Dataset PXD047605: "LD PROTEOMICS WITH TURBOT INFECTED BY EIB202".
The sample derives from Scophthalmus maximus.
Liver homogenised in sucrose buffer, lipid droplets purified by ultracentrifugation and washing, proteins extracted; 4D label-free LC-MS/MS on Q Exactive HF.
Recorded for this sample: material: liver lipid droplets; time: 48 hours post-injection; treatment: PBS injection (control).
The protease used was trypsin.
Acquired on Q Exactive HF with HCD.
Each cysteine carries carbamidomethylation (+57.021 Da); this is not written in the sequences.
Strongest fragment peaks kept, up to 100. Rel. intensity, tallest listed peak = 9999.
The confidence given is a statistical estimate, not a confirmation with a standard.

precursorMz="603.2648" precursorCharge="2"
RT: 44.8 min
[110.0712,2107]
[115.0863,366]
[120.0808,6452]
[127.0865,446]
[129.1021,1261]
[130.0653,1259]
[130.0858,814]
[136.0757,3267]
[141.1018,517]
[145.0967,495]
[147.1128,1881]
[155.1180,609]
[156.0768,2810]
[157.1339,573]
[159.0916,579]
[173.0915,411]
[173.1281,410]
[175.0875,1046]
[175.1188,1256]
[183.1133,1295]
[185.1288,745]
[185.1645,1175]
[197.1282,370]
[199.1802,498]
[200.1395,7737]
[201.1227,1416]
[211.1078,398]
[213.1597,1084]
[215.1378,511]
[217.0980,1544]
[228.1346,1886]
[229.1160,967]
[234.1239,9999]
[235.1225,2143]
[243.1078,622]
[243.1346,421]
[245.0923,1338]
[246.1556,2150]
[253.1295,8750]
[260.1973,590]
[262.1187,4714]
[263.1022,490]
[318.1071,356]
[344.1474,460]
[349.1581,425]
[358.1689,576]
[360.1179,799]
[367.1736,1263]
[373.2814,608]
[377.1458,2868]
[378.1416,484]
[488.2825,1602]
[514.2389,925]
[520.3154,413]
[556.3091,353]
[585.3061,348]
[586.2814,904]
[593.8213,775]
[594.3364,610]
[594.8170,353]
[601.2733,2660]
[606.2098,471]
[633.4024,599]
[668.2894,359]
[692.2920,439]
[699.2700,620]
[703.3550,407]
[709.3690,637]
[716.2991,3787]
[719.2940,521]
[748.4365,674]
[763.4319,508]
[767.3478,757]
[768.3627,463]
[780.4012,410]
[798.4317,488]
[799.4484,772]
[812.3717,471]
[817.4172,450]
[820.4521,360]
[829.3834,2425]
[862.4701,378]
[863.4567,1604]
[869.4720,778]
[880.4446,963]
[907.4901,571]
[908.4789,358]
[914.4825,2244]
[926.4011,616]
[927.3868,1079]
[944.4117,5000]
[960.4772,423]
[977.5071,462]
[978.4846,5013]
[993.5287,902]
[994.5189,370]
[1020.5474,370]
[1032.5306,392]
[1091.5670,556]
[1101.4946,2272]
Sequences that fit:
- NFDLDSFNPH 99%
PTMs: none; Elemental formula: C54H72N14O18; Precursor error: +0.1 ppm; Precursor neutral mass: 1204.515 Da; Specificity: one end was not made by the enzyme
Annotated peaks: 110.0712 (H immonium), 120.0808 (F immonium), 156.0768 (y1+), 201.1227 (internal DL-CO), 229.1160 (internal DL), 234.1239 (a2+), 245.0923 (b2-NH3+), 253.1295 (y2+), 262.1187 (b2+), 263.1022 (internal FD), 344.1474 (internal DLD), 360.1179 (b3-NH3+), 367.1736 (y3+), 377.1458 (b3+), 514.2389 (y4+), 601.2733 (y5+), 692.2920 (b6+), 699.2700 (y6-NH3+), 716.2991 (y6+), 829.3834 (y7+), 926.4011 (y8-H2O+), 927.3868 (y8-NH3+), 944.4117 (y8+)